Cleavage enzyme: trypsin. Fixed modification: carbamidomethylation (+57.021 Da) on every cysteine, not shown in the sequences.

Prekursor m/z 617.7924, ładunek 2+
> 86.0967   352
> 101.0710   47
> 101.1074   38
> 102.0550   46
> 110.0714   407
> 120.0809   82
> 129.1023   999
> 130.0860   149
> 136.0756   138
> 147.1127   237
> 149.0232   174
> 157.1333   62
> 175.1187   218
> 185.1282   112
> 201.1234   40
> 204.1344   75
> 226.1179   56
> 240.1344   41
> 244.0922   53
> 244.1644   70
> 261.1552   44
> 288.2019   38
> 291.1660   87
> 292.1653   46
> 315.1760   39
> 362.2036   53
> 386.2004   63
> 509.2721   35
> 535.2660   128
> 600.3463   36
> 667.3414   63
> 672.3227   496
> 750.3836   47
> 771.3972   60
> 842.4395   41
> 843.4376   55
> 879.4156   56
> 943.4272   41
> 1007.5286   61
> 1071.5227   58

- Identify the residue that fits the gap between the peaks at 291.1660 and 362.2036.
  The two peaks differ by 71.0376; this matches alanine (A), residue mass 71.0371.

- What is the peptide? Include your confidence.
  YKEM(+15.99)GTFASGK
Conf.: 0.99
Also possible: none

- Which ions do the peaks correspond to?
  y1 = 147.1127, y2 = 204.1344, y3 = 291.1660, y4 = 362.2036, y5 = 509.2721, y7 = 667.3414, y9 = 943.4272, y10 = 1071.5227, b2 = 292.1653, y1-H2O = 129.1023, y1-NH3 = 130.0860, y8-CH4SO = 750.3836, y9-CH4SO = 879.4156, imm(K) = 101.1074, imm(E) = 102.0550, imm(F) = 120.0809, imm(Y) = 136.0756

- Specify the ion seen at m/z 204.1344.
  You are looking at y2 at m/z 204.1344, which corresponds to the last 2 residues (GK), charge 1+.

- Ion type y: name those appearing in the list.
  y1, y2, y3, y4, y5, y7, y9 and y10.